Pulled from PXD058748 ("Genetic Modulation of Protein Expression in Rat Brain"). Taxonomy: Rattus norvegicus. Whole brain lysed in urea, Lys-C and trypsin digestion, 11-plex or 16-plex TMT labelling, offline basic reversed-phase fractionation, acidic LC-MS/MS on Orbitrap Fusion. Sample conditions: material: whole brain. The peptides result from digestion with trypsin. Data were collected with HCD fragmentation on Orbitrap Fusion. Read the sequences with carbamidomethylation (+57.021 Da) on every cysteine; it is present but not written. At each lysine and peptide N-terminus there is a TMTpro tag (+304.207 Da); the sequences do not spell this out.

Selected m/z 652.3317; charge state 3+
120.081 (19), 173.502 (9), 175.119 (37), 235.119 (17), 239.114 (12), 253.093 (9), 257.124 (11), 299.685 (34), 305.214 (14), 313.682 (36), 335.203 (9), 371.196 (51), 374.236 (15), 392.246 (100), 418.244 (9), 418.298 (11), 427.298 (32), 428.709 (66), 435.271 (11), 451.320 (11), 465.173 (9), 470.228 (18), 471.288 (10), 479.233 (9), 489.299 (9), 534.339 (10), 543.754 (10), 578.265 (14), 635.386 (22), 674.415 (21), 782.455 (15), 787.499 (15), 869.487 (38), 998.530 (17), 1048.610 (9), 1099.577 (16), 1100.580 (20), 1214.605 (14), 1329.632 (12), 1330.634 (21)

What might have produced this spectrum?
* SPHDDTESFTVFLR (99%)

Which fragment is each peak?
y1 at 175.119, y3 at 435.271, y4 at 534.339, y5 at 635.386, y6 at 782.455, y7 at 869.487, y8 at 998.530, y9 at 1099.577, y10 at 1214.605, y11 at 1329.632, b1 at 392.246, b2 at 489.299, b3^2 at 313.682, b4^2 at 371.196, b5^2 at 428.709, b6^2 at 479.233, b7^2 at 543.754, y3-17 at 418.244, b2-18 at 471.288, b6-18^2 at 470.228, b8-18^2 at 578.265, internal PH at 235.119, internal HD at 253.093, internal PHDD at 465.173, imm F at 120.081, intact tag at 305.214, y9 M+1 at 1100.580

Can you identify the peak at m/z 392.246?
For m/z 392.246, the assignment is b1: the first residue (S), charge 1+.

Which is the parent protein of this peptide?
Proton-coupled zinc antiporter SLC30A9, mitochondrial (Slc30a9, A0A8I5ZUD8), residues 156 to 169.

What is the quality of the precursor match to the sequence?
Using the theoretical m/z of 652.3325, one obtains an error of -1.2 ppm.

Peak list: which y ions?
y1, y3, y4, y5, y6, y7, y8, y9, y10 and y11.